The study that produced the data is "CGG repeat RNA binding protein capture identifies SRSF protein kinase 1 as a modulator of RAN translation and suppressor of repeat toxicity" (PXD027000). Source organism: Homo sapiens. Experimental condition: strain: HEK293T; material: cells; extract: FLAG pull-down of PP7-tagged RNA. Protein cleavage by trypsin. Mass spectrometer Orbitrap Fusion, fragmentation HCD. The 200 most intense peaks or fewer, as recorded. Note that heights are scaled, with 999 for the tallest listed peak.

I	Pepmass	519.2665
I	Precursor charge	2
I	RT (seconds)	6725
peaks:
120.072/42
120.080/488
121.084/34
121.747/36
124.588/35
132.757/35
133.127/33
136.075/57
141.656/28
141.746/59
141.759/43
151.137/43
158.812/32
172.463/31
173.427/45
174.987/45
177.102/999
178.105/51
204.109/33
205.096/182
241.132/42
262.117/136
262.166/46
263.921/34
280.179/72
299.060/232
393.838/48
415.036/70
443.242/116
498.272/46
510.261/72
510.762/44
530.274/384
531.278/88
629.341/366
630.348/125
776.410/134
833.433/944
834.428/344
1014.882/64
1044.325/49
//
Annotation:
- y1, 151.14
- y2, 280.18
- y3, 443.24
- y4, 530.27
- y5, 629.34
- y6, 776.41
- y7, 833.43
- b2, 205.10
- b3, 262.12
- y1-H2O, 133.13
- y2-H2O, 262.17
- a2, 177.10
- parent-H2O++, 510.26
- imm. F, 120.08
- imm. Y, 136.08
- imm. F M+1, 121.08
- a2 M+1, 178.11
- parent-H2O++ M+1, 510.76
- y4 M+1, 531.28
- y5 M+1, 630.35
ID: GFGFVSYEK(+4.03) (confidence 0.99)
Molecular formula: C50H64[2H]4N10O14
Calculated monoisotopic mass: 1036.5168 Da
Share of listed intensity explained: 76%
Cleavages seen: 7 of 8
Species: Homo sapiens
Precursor neutral mass: 1036.518 Da